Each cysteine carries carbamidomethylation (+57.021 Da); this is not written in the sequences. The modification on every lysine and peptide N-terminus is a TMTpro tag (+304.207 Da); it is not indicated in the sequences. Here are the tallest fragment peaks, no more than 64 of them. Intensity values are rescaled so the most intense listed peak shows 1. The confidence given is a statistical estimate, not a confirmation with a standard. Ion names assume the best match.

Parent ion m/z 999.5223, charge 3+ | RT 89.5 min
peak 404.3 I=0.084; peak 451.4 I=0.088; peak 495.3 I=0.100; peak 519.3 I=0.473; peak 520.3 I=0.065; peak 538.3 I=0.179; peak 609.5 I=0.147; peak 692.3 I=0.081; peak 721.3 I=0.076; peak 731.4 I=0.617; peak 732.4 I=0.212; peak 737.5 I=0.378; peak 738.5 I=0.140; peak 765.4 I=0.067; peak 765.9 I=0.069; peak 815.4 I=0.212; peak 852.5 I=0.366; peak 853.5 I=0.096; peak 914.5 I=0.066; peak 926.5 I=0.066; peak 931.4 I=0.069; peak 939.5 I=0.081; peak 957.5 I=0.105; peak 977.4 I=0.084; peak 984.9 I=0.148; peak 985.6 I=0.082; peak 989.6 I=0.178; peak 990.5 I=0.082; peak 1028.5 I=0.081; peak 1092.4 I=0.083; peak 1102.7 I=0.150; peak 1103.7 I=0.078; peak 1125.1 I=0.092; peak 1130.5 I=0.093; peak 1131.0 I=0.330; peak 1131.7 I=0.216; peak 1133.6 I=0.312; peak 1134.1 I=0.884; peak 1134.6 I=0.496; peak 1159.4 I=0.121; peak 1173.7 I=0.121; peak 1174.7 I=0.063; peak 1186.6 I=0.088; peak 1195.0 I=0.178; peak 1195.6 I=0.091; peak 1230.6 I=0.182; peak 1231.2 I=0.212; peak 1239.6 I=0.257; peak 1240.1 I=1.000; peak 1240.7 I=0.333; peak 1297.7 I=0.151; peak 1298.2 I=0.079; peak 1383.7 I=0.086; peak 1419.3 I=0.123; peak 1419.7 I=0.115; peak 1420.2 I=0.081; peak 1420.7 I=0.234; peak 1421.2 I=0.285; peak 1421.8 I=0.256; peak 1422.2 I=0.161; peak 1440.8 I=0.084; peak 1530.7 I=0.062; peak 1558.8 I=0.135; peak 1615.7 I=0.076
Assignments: 1134.1 is y19^2+, 731.4 is b4, 519.3 is b2, 737.5 is y5, 852.5 is y6, 1131.0 is b18^2+, 1239.6 is y21^2+, 732.4 is b4 iso1, 1230.6 is b21^2+ or y21-H2O^2+, 538.3 is y2, 989.6 is y7, 1195.0 is b20^2+, 1102.7 is y8, 984.9 is y16^2+, 609.5 is y3, 738.5 is y5 iso1, 1159.4 is b19^2+, 1173.7 is y9, 957.5 is b6, 495.3 is y7^2+, 853.5 is y6 iso1, 1186.6 is b9, 451.4 is y1, 404.3 is b1, 990.5 is y7 iso1, 1028.5 is b7, 1103.7 is y8 iso1, 765.4 is b12-H2O^2+, 1174.7 is y9 iso1
Assignment: VDPDPEAGTFTLEFALHDGAASK
Confidence: 0.99
Monoisotopic mass: 2995.5424 Da; Intensity explained: 51%; Bonds covered: 15 of 22; Protein match: Putative ABC transporter ATP-binding protein (KY5_7779, A0A291QMP8); Location: 72-94; Termini: one end was not made by the enzyme; Order not fixed by the main ion series: P3-D4, P5-E6, G8-T9, F10-F14

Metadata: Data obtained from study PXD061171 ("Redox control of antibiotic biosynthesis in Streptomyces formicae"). The biological source of the sample is Streptomyces formicae. The sample: material: whole-cell biomass; medium: SFM agar; time: 5 days growth. Proteins were digested with trypsin. For these measurements the instrument was Orbitrap Eclipse and fragmentation was done by CID. Fragment m/z values are accurate only to about 0.5.